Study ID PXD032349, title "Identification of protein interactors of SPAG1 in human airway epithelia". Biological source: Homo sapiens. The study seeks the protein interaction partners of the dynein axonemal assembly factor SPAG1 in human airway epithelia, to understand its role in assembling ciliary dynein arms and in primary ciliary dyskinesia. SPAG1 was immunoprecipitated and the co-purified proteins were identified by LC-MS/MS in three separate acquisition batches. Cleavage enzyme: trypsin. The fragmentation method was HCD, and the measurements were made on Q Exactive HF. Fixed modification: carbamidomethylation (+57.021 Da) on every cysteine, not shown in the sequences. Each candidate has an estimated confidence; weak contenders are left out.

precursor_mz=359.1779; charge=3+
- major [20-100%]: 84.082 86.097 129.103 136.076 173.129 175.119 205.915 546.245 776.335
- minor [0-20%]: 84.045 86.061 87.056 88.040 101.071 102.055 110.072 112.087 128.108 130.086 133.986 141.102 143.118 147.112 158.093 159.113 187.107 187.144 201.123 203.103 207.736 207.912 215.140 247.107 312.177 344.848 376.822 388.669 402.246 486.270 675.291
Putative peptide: VSITEAM[Dioxidation]HR [90%]
Mods: dioxidation on M7 | Mass error: -0.9 ppm | Matched intensity: 64% | Bonds covered: 6 of 8 | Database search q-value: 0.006 | From protein: Plectin (PLEC, Q15149) | Species: Homo sapiens | Residues the ladder does not order: V1-S2, A6-M7
Fragment ions: 175.119: y1, 312.177: y2, 546.245: y4, 675.291: y5, 776.335: y6, 388.669: y6²⁺, 187.107: b2, 158.093: y1-NH3, 159.113: a2, 173.129: internal SI-CO, 187.144: internal IT-CO, 201.123: internal SI, 215.140: internal IT, 84.045: Imm-E-H2O, 86.097: Imm-L/I, 102.055: Imm-E, 110.072: Imm-H, 112.087: Imm-R-NH3